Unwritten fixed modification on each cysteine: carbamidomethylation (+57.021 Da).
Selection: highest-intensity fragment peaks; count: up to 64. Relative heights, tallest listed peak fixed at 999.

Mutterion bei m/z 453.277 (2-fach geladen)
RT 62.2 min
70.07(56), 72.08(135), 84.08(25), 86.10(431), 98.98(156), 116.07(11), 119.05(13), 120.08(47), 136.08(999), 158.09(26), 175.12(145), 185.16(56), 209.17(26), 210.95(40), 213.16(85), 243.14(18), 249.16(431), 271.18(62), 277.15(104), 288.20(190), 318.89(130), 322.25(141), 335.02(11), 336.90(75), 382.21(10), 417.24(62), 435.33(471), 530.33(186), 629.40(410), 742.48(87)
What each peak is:
175.12  y1
288.20  y2
417.24  y3
530.33  y4
629.40  y5
742.48  y6
277.15  b2
158.09  y1-NH3
271.18  y2-NH3
249.16  a2
185.16  int LV-CO
213.16  int LV
243.14  int LE
72.08  V immonium
86.10  L/I immonium
136.08  Y immonium
Ranking: {"YLVLELR": "near certain, 99%"}
Mods: none
Share of listed intensity explained: 74%
Cleavages seen: 6 of 6

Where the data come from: The sample under study is from Arabidopsis thaliana. Recorded for this sample: strain: Col-0; material: roots; treatment: naphthyl acetic acid; dose: 5 µM; time: 3 days after treatment (17 days growth); medium: 0.3x Murashige and Skoog, 1% sucrose, liquid; extract: anti-GFP co-immunoprecipitation of crosslinked microsomes. Digestion protease: trypsin. Spectra from Q Exactive.